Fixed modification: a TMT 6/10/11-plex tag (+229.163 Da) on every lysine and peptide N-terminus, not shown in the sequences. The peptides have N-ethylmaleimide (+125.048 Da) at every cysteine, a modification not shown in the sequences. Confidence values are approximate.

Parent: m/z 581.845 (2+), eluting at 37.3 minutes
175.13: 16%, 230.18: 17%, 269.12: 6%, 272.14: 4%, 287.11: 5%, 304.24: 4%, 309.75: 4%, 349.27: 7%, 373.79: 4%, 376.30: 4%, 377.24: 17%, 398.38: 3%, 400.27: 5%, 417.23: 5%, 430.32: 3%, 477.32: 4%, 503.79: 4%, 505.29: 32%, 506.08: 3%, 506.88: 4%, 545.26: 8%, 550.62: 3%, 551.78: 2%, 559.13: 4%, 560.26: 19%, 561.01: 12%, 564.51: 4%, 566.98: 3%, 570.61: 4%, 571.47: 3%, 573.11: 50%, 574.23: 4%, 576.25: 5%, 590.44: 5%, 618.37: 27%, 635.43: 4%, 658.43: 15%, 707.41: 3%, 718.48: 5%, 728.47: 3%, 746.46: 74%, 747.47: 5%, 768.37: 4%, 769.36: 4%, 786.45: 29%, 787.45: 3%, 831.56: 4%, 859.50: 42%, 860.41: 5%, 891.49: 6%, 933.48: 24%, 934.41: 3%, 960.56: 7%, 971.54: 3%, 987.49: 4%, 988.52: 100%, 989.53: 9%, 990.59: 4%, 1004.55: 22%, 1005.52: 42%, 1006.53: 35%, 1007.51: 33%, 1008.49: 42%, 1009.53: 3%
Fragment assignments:
* 175.13 = y1
* 304.24 = y2
* 417.23 = y3
* 545.26 = y4
* 658.43 = y5
* 786.45 = y6
* 377.24 = b1
* 505.29 = b2
* 618.37 = b3
* 746.46 = b4
* 859.50 = b5
* 988.52 = b6
* 287.11 = y2-NH3
* 400.27 = y3-NH3
* 768.37 = y6-H2O
* 728.47 = b4-H2O
* 971.54 = b6-NH3
* 349.27 = a1
* 477.32 = a2
* 590.44 = a3
* 718.48 = a4
* 831.56 = a5
* 960.56 = a6
* 573.11 = p-H2O++
* 747.47 = b4 iso1
* 787.45 = y6 iso1
* 860.41 = b5 iso1
* 989.53 = b6 iso1
Rank 1: FQLQIER
Confidence in the match: secure
Lower-ranked matches: n/a
Modified residues: only the fixed ones
Formula: C50[13C]4H88N13[15N]O14
Explained intensity: 59%
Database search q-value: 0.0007
Measured neutral mass: 1161.675 Da
Order not fixed by the main ion series: none

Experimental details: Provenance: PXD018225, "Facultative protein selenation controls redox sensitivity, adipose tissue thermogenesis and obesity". Sample: Mus musculus. The study developed a mass spectrometric method to detect selenium incorporated into proteins in place of sulfur, focusing on thermogenic adipose tissue in mice. It examined facultative selenocysteine incorporation at cysteine sites such as UCP1 C253 and the effect of dietary selenium supplementation. The digest was prepared with trypsin. The mass spectrometer used was LTQ Orbitrap Velos, with CID as the fragmentation method. Expect fragment mass errors of up to 0.5 m/z.